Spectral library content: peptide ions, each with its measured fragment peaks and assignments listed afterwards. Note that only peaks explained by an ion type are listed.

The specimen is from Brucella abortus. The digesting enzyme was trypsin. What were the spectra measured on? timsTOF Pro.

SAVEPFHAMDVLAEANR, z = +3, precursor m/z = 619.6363
{328.188, 14} DVL internal
{343.170, 13} y3-17
{360.200, 13} y3
{387.187, 20} b4
{489.243, 58} y4
{560.276, 100} y5
{613.799, 29} y11^2
{649.320, 19} b12^2
{673.361, 62} y6
{735.856, 80} y13^2
{772.425, 13} y7
{887.460, 34} y8
{1018.491, 32} y9
{1085.475, 13} b10
{1226.604, 56} y11
{1581.747, 77} y14-18
{1698.824, 60} y15
Confidence in the match: confident, 99%

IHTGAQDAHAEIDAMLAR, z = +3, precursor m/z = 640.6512
{251.152, 3} b2
{352.198, 5} b3
{457.225, 2} b9-18^2
{466.223, 6} b9^2
{492.740, 4} b10-18^2
{557.264, 3} b11-18^2
{563.791, 2} y10^2
{564.295, 2} y10^2+i
{599.307, 7} y11^2
{622.806, 3} b12^2
{656.818, 3} y12^2
{676.353, 8} y6
{712.339, 2} y13-17^2
{723.333, 3} b7
{756.366, 3} y14^2
{776.369, 2} b8-18
{837.902, 2} b16^2
{903.933, 2} y17^2
{989.504, 10} y9
{1568.744, 13} y15
{1669.800, 37} y16
{1806.866, 26} y17
{1919.948, 100} p
Confidence in the match: confident, 99%